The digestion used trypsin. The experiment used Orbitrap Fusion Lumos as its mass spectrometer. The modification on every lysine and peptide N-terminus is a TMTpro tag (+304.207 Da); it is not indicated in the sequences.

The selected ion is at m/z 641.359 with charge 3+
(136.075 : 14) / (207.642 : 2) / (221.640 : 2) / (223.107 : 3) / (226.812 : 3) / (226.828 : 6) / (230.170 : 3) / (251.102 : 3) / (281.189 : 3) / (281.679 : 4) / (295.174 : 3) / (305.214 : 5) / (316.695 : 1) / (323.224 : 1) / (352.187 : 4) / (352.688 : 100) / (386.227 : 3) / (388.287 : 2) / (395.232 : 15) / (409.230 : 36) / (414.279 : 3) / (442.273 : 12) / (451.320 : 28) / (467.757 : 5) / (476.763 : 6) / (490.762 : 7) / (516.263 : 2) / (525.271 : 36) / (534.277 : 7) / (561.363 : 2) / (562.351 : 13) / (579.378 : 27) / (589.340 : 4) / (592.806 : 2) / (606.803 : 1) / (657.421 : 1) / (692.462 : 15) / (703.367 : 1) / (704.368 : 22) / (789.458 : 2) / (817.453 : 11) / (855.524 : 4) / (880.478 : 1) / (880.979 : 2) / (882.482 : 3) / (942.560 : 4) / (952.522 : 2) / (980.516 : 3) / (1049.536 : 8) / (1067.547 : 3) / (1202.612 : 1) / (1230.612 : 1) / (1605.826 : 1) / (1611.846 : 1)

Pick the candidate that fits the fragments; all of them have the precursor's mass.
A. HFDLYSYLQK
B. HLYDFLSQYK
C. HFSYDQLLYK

A fits best.

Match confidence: high
Matched peaks:
m/z 451.320: y1
m/z 579.378: y2
m/z 692.462: y3
m/z 855.524: y4
m/z 942.560: y5
m/z 442.273: b1
m/z 221.640: b1 2+
m/z 589.340: b2
m/z 295.174: b2 2+
m/z 704.368: b3
m/z 352.688: b3 2+
m/z 817.453: b4
m/z 409.230: b4 2+
m/z 980.516: b5
m/z 490.762: b5 2+
m/z 1067.547: b6
m/z 534.277: b6 2+
m/z 1230.612: b7
m/z 562.351: y2-NH3
m/z 281.679: y2-NH3 2+
m/z 1049.536: b6-H2O
m/z 525.271: b6-H2O 2+
m/z 606.803: b7-H2O 2+
m/z 414.279: a1
m/z 789.458: a4
m/z 952.522: a5
m/z 1202.612: a7
m/z 223.107: int. YS-CO
m/z 251.102: int. YS
m/z 136.075: imm(Y)
m/z 305.214: tag ion